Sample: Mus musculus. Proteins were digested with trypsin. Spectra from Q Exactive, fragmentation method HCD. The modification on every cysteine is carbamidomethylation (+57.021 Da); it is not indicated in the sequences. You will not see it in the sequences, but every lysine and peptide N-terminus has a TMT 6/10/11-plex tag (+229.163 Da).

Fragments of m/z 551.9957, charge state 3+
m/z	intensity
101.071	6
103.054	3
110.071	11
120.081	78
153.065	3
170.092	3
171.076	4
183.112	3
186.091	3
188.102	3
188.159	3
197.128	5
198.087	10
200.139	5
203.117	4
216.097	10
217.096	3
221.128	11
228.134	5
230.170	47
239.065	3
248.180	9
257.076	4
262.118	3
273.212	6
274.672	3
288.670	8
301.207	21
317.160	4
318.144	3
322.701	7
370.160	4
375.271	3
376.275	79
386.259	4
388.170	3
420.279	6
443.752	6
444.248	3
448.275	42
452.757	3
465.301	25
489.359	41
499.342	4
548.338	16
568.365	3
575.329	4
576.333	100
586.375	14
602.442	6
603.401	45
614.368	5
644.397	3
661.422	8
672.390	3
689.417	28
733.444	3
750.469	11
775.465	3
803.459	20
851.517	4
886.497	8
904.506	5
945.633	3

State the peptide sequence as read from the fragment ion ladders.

From precursor m/z 551.9957 and charge 3+, the neutral mass comes to 1652.965 Da.

The y series goes from the C-terminus, and its starting value is water plus a proton (19.018):
y1 376.275: +357.257 = K(+229.16)
y2 489.359: +113.084 = L/I
y3 603.401: +114.042 = N
y4 750.469: +147.068 = F
y5 851.517: +101.048 = T
The whole peptide (MH+) lies 802.46 above the last y ion, matching an open gap

b series, N-terminal end first, starting from the mass of a proton (1.007):
b1 301.207: +300.200 = A with the terminal +229.16
b2 448.275: +147.068 = F
b3 576.333: +128.058 = Q
b4 689.417: +113.084 = L/I
b5 803.459: +114.042 = N
b6 904.506: +101.047 = T

We match the spectrum to AFQINTFNLK, calculated mass 1652.966 Da. The steps do not tell L from I, so the letters chosen there are not shown by the ladders.

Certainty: confident, 99%
Ion assignments:
imm. Q 101.071
imm. F 120.081
int NT-CO 188.102
int NT-H2O 198.087
int IN-CO 200.139
int NT 216.097
int IN 228.134
whole tag 230.170
int FN 262.118
a1+ 273.212
b1+ 301.207
y1+ 376.275
a2+ 420.279
b2+ 448.275
y2+ 489.359
a3+ 548.338
b3+ 576.333
y3-NH3+ 586.375
y3+ 603.401
a4+ 661.422
b4-NH3+ 672.390
b4+ 689.417
y4-NH3+ 733.444
y4+ 750.469
a5+ 775.465
b5+ 803.459
y5+ 851.517
b6-H2O+ 886.497
b6+ 904.506